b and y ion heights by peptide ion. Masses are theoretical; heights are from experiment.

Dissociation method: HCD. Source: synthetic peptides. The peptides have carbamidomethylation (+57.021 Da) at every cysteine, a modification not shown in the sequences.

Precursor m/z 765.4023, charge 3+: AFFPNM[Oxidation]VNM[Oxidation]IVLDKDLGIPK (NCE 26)
219.113 51 b2+
244.166 35 y2+
366.181 13 b3+
385.742 3 y7++
499.798 3 y9++
527.355 6 y5+
549.332 3 y10++
736.413 4 y13++
770.477 4 y7+
785.947 5 y14++
859.465 6 y15++
885.504 6 y8+
916.486 9 y16++
965.013 100 y17++
998.588 8 y9+
1038.547 18 y18++
1097.656 4 y10+

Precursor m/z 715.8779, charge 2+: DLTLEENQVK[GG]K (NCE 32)
147.113 24 y1+
229.118 87 b2+
330.166 85 b3+
389.251 100 y2+
443.250 7 b4+
488.319 34 y3+
494.757 5 y7++
551.299 9 y8++
572.293 6 b5+
601.822 12 y9++
616.378 13 y4+
701.335 2 b6+
730.421 35 y5+
815.378 2 b7+
859.463 52 y6+
943.437 3 b8+
988.506 81 y7+
1042.505 2 b9+
1101.590 37 y8+
1202.638 22 y9+

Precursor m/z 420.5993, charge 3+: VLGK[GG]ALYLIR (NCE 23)
175.119 11 y1+
201.147 5 y3++
213.160 32 b2+
282.679 18 y4++
288.203 28 y2+
339.221 4 y5++
348.724 9 b6++
401.287 60 y3+
430.255 4 b7++
495.808 17 y7++
524.319 82 y8++
564.350 100 y4+
580.861 48 y9++
583.356 16 b5+
677.434 22 y5+
696.440 18 b6+
748.472 37 y6+
859.504 8 b7+

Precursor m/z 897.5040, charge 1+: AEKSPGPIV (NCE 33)
201.087 2 b2+
231.170 2 y2+
328.223 26 y3+
329.182 3 b3+
385.245 13 y4+
416.214 13 b4+
482.297 100 y5+
513.267 3 b5+
569.329 20 y6+
570.288 4 b6+
697.424 5 y7+
780.425 4 b8+

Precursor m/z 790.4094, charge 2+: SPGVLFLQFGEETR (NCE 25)
175.119 6 y1+
185.092 10 b2+
242.114 35 b3+
276.167 10 y2+
341.182 75 b4+
405.209 10 y3+
454.266 62 b5+
490.246 1 y8++
534.252 8 y4+
563.780 2 y9++
591.273 47 y5+
601.334 35 b6+
620.322 4 y10++
669.856 2 y11++
698.367 7 y12++
714.419 28 b7+
738.342 60 y6+
746.893 27 y13++
842.477 20 b8+
866.400 71 y7+
979.484 75 y8+
989.545 11 b9+
1046.567 3 b10+
1126.553 100 y9+
1175.609 3 b11+
1239.637 96 y10+
1304.652 3 b12+
1338.705 22 y11+
1395.727 10 y12+
1405.700 1 b13+

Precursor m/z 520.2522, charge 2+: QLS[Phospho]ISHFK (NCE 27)
147.113 30 y1+
242.150 12 b2+
294.181 46 y2+
399.681 7 y6++
409.148 5 b3+
431.240 21 y3+
447.199 2 b7++
518.272 100 y4+
631.356 26 y5+
798.355 35 y6+
893.392 4 b7+
911.439 3 y7+

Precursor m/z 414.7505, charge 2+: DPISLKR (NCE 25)
175.119 4 y1+
213.087 9 b2+
303.214 2 y2+
308.711 7 y5++
326.171 4 b3+
357.237 100 y6++
413.203 2 b4+
416.298 6 y3+
503.330 49 y4+
616.414 21 y5+
713.467 1 y6+

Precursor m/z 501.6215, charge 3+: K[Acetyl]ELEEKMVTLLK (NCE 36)
147.113 88 y1+
187.144 13 y3++
260.197 69 y2+
300.155 100 b2+
373.281 23 y3+
413.239 56 b3+
416.770 8 y7++
465.734 6 b7++
474.329 64 y4+
481.291 5 y8++
542.282 26 b4+
545.812 7 y9++
565.792 3 b9++
573.397 44 y5+
602.354 23 y10++
666.876 12 y11++
671.325 18 b5+
704.438 70 y6+
799.420 9 b6+
832.532 16 y7+
930.460 14 b7+
961.575 17 y8+
1029.529 6 b8+
1090.618 12 y9+
1130.576 7 b9+